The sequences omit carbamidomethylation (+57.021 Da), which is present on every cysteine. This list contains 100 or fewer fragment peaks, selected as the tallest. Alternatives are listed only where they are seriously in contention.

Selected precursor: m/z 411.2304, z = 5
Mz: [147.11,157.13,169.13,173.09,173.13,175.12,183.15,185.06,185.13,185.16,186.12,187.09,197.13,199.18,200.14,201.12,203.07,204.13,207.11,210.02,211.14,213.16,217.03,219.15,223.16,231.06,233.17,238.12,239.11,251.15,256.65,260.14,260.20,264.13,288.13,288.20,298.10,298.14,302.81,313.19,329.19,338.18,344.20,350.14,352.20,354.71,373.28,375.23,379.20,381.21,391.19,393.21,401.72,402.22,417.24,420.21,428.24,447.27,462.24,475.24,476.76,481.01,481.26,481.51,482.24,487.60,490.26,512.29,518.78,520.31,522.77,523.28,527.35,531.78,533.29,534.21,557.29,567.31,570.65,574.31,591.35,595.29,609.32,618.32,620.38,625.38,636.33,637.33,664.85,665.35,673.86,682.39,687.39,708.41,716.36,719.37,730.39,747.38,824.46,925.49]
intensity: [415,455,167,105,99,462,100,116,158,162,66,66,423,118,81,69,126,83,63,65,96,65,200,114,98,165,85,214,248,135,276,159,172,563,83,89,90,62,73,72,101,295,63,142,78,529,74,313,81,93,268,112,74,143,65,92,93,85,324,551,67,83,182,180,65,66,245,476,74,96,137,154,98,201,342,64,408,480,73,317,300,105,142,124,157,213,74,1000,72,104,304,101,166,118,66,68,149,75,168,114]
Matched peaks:
y1 +R: 175.12
y2 +Y: 338.18
y3 +H: 475.24
y3(2+): 238.12
y4 +V: 574.31
y5 +L: 687.39
y5(2+): 344.20
y6 +H: 824.46
y7 +T: 925.49
y8(2+) +H: 531.78
y11(2+) +GNI: 673.86
y12(2+) +L: 730.39
y14(3+) +HL: 570.65
y4-NH3: 557.29
y8-H2O(2+): 522.77
y10-H2O(2+): 636.33
y11-H2O(2+): 664.85
y11-NH3(2+): 665.35
internal THL: 352.20
y8-H2O(2+)+i: 523.28
Peptide: LQTHLLGNIHTHLVHYR
How sure: 99%
Not ruled out: none close
Mods: none; Monoisotopic mass: 2051.1177 Da; Mass error: -1.0 ppm; Share of listed intensity explained: 24%; Cleavages seen: 11 of 16; From protein: Diamine oxidase [copper-containing] (Aoc1, Q8JZQ5); Protein's organism: Mus musculus

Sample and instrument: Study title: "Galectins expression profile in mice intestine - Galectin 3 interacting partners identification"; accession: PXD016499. Sample species: Mus musculus. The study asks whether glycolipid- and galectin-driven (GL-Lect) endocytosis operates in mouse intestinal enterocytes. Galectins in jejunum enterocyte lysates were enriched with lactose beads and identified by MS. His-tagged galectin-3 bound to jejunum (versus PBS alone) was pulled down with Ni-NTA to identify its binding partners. Experimental condition: strain: C57BL/6; material: jejunum enterocytes. Protein digestion was performed with trypsin. Frag. method: HCD.